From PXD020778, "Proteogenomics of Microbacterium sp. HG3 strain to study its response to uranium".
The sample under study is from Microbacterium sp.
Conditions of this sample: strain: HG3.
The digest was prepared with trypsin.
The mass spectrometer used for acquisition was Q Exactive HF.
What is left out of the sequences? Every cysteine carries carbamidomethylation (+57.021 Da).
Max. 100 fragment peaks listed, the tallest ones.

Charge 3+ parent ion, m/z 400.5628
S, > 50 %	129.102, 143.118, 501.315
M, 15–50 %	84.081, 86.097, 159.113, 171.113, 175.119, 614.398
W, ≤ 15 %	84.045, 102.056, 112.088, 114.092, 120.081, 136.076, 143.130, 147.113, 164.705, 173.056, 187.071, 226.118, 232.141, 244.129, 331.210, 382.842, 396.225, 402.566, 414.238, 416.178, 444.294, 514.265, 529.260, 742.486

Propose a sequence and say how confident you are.
VADGDKIGLVGR (near certain)

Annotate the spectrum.
175.119 is y1, 232.141 is y2, 331.210 is y3, 444.294 is y4, 501.315 is y5, 614.398 is y6, 742.486 is y7, 171.113 is b2, 143.118 is a2, 173.056 is internal DG, 187.071 is internal AD, 244.129 is internal DK, 414.238 is internal GDKI, 416.178 is internal DGDK, 84.081 is immonium K-17, 86.097 is immonium L/I, 112.088 is immonium R-17

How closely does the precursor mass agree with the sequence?
Expected m/z 400.5629; deviation -0.3 ppm.

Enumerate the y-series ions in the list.
y1, y2, y3, y4, y5, y6 and y7.

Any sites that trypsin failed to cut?
Count: 1. Location: after K6.